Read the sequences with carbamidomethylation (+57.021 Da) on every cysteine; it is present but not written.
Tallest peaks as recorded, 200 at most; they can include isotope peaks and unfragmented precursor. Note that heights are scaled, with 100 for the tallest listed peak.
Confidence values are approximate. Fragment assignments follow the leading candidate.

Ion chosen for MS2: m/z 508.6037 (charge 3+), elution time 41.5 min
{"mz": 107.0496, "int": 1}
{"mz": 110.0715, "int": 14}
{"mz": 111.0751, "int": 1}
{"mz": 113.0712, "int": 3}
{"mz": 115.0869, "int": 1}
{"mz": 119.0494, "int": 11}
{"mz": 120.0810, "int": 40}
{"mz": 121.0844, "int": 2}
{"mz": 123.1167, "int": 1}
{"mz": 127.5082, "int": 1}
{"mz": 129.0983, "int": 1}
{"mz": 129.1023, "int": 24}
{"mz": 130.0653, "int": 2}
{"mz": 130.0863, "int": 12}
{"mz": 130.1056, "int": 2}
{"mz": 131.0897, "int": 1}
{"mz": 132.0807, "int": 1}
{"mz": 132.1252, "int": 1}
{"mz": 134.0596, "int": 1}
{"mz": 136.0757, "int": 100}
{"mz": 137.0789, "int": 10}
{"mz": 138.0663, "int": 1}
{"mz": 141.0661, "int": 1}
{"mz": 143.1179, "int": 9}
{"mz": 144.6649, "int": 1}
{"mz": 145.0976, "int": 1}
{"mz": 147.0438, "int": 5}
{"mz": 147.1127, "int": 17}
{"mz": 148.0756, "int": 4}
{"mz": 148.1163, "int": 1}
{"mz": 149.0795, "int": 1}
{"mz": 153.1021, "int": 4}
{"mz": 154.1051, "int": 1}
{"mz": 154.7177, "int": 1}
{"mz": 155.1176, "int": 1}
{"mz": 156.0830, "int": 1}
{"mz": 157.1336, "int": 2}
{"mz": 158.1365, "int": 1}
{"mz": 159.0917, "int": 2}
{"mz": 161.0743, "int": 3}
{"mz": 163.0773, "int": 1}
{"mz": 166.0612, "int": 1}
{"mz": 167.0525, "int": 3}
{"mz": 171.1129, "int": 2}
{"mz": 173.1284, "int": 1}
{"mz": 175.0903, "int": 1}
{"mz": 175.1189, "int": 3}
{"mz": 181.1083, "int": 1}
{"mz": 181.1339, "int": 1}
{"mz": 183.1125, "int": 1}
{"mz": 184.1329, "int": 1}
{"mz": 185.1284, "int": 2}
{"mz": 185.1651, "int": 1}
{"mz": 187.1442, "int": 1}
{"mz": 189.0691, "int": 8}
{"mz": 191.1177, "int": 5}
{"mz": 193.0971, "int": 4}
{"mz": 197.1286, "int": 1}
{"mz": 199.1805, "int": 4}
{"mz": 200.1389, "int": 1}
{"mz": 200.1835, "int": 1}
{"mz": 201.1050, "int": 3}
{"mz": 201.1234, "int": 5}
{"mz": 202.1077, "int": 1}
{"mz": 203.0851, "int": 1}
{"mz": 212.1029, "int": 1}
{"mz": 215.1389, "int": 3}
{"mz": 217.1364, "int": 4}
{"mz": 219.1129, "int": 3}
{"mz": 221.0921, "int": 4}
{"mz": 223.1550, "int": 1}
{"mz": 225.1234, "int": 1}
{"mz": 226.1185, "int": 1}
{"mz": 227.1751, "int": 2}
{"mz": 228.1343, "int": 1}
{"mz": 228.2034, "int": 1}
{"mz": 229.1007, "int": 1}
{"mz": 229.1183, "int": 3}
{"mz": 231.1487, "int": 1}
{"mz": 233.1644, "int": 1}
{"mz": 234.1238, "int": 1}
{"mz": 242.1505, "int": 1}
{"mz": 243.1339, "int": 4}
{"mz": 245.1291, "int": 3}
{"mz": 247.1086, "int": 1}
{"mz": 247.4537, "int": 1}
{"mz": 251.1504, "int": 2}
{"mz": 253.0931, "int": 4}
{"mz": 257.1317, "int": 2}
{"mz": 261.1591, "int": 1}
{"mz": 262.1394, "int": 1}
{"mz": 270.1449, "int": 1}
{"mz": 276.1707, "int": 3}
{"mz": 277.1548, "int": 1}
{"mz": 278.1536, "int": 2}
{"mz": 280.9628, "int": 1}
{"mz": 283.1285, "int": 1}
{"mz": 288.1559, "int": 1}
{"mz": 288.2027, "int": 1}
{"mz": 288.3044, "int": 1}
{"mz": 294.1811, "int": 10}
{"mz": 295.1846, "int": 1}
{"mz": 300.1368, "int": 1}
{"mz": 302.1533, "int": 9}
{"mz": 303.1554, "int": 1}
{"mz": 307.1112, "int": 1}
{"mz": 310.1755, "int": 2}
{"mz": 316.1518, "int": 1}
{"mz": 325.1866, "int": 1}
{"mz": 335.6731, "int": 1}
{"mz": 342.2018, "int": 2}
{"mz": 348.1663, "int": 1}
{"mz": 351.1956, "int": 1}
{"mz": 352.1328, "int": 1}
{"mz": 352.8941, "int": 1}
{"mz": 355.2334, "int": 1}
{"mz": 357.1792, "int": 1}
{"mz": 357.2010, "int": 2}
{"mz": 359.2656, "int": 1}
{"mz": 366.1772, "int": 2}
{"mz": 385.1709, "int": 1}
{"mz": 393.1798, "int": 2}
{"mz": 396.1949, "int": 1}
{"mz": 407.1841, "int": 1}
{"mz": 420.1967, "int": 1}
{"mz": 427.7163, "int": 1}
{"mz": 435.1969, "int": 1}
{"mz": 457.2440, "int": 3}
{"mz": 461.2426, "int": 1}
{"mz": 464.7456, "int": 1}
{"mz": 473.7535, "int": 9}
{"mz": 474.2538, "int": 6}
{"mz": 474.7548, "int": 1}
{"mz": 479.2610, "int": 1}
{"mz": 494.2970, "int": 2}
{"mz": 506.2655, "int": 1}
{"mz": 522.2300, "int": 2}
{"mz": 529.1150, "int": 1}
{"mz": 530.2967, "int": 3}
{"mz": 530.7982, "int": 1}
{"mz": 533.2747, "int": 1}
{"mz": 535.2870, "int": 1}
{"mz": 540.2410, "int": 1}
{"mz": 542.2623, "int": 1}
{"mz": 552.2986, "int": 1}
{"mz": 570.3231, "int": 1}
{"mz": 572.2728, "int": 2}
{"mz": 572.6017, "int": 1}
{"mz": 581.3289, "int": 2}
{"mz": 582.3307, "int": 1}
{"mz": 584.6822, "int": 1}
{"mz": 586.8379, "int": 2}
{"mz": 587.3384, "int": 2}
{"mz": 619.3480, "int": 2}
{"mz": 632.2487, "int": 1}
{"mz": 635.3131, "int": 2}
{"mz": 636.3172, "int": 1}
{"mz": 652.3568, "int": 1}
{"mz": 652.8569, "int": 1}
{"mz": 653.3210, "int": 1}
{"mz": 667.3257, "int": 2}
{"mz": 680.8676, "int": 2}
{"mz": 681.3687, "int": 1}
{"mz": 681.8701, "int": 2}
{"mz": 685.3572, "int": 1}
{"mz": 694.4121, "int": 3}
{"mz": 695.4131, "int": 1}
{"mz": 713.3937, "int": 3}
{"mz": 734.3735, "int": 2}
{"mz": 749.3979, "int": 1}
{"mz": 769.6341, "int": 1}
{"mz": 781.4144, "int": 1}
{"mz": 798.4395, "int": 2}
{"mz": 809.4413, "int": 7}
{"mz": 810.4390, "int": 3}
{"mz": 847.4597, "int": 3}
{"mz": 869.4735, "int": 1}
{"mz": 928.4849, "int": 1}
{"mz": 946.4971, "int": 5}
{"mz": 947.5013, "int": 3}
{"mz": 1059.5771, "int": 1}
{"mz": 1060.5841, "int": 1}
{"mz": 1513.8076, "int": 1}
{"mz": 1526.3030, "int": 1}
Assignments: imm. H (110.07) | imm. H M+1 (111.08) | imm. F (120.08) | imm. F M+1 (121.08) | y1-H2O (129.10) | y1-NH3 (130.09) | y1-H2O M+1 (130.11) | y1-NH3 M+1 (131.09) | imm. Y (136.08) | imm. Y M+1 (137.08) | y1 (147.11) | y1 M+1 (148.12) | int. GM-CO (161.07) | int. LS-CO (173.13) | int. LS-H2O (183.11) | int. GM (189.07) | a2 (193.10) | int. LI-CO (199.18) | int. LI-CO M+1 (200.18) | int. LS (201.12) | b2 (221.09) | int. IH-CO (223.16) | int. LI (227.18) | int. DL (229.12) | int. IF-CO (233.16) | int. IH (251.15) | int. HD (253.09) | int. IF (261.16) | int. LSS-H2O (270.14) | y2-H2O (276.17) | y2-NH3 (277.15) | int. LSS (288.16) | y2 (294.18) | y2 M+1 (295.18) | int. GML (302.15) | int. GML M+1 (303.16) | int. DLS (316.15) | b3 (352.13) | int. IHD (366.18) | y8-H2O^2 (464.75) | y8^2 (473.75) | y8^2 M+1 (474.25) | y8^2 M+2 (474.75) | int. LIHD (479.26) | y4 (494.30) | y9^2 (530.30) | y9^2 M+1 (530.80) | y5 (581.33) | y5 M+1 (582.33) | y10^2 (586.84) | y10^2 M+1 (587.34) | y11^2 (652.36) | y11^2 M+1 (652.86) | y12^2 (680.87) | y12^2 M+1 (681.37) | y12^2 M+2 (681.87) | y6 (694.41) | y6 M+1 (695.41) | y7 (809.44) | y7 M+1 (810.44) | y8-H2O (928.48) | y8 (946.50) | y8 M+1 (947.50) | y9 (1059.58) | y9 M+1 (1060.58)
Top hit: YGMLIHDLSSIFK - 0.99
Elemental formula: C71H110N16O19S; Mass error: +2.5 ppm; Intensity explained: 69%; Order taken from the database: S10-I11

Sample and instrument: Cleaved with trypsin. Fragmentation by HCD; spectra measured on Q Exactive.